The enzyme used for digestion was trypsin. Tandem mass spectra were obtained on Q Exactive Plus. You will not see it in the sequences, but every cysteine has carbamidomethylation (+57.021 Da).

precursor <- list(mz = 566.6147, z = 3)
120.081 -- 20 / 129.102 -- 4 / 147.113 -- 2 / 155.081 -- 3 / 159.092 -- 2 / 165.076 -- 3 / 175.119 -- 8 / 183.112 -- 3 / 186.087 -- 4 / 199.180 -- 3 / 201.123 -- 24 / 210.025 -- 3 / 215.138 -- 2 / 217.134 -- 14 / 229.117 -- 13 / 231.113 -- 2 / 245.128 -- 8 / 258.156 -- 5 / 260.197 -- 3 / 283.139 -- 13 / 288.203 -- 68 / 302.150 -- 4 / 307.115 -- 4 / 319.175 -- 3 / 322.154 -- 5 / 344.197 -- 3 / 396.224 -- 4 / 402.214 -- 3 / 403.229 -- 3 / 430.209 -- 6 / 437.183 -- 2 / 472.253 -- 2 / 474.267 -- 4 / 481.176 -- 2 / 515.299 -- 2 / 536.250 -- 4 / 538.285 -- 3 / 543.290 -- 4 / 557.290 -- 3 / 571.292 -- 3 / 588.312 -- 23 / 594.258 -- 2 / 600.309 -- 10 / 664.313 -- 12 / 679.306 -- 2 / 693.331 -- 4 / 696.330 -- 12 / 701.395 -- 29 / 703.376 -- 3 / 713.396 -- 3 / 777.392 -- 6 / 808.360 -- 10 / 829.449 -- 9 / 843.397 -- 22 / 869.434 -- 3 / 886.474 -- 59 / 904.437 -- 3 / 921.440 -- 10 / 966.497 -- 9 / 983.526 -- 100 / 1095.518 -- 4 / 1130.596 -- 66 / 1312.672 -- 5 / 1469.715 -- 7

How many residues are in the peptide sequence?
14 amino acid residues.

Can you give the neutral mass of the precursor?
Neutral mass = 3 × (m/z − 1.00728) = 1696.822 Da.

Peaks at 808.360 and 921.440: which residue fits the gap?
The gap amounts to 113.080; the matching residue is leucine or isoleucine (L/I) at residue mass 113.084.

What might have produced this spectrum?
DLVNDHNIIQVDM[+15.9949]R
Confidence: very high

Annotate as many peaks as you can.
201.123 -> a2, 229.117 -> b2, 664.313 -> y5, 921.440 -> b8, 808.360 -> b7, 600.309 -> y5-CH4SO, 175.119 -> y1, 1469.715 -> y12, 777.392 -> y6, 322.154 -> y2, 258.156 -> y2-CH4SO, 536.250 -> y4, 571.292 -> y9 2+, 713.396 -> y6-CH4SO, 437.183 -> y3, 472.253 -> y4-CH4SO

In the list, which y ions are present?
y1, y2, y3, y4, y5, y6, y9 and y12.

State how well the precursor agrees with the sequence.
The calculated m/z comes out at 566.6140, for an error of +1.2 ppm.

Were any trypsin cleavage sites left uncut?
No missed cleavages.

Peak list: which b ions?
b2, b7 and b8.